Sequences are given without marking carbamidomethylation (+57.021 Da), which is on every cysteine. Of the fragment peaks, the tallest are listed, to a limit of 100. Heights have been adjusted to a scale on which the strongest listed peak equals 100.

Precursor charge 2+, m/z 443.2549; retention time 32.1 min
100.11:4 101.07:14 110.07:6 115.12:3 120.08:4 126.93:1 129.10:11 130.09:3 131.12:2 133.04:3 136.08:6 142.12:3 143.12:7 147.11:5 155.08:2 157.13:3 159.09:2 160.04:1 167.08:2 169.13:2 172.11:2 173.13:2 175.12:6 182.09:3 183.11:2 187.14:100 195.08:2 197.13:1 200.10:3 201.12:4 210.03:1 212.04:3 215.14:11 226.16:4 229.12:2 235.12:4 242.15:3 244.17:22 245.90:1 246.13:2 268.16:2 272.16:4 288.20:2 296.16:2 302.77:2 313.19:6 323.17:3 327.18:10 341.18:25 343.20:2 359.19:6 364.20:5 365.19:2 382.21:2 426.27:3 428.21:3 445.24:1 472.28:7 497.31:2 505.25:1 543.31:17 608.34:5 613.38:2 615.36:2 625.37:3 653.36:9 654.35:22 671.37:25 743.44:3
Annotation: 147.11 (y1 +K), 244.17 (y2 +P), 359.19 (y3 +S[+27.9949]), 472.28 (y4 +I), 543.31 (y5 +A), 272.16 (y5++), 671.37 (y6 +Q), 215.14 (b2 +TL), 343.20 (b3 +Q), 129.10 (y1-H2O), 130.09 (y1-NH3), 226.16 (y2-H2O), 341.18 (y3-H2O), 653.36 (y6-H2O), 654.35 (y6-NH3), 327.18 (y6-H2O++), 197.13 (b2-H2O), 187.14 (a2), 172.11 (int QA-CO), 200.10 (int QA), 201.12 (int IS[+27.9949]-CO), 229.12 (int IS[+27.9949]), 242.15 (int LQ), 313.19 (int LQA), 426.27 (int LQAI), 428.21 (int QAIS[+27.9949]), 101.07 (imm. Q)
Peptide matches:
- TLQAIS[+27.9949]PK: 90%
Cleavages seen: 6 of 7
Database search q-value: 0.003
Observed mass: 884.495 Da
Residues whose order the peaks leave open: T1-L2

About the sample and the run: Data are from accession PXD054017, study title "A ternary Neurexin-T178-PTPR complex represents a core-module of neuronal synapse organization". Species in the dataset: Mus musculus and Rattus norvegicus. Recorded for this sample: genotype: T178B knockdown (shRNA); treatment: affinity purification with anti-PTPRS; method: Q Exactive HF-X, HCD top25. Protease for the digest: trypsin.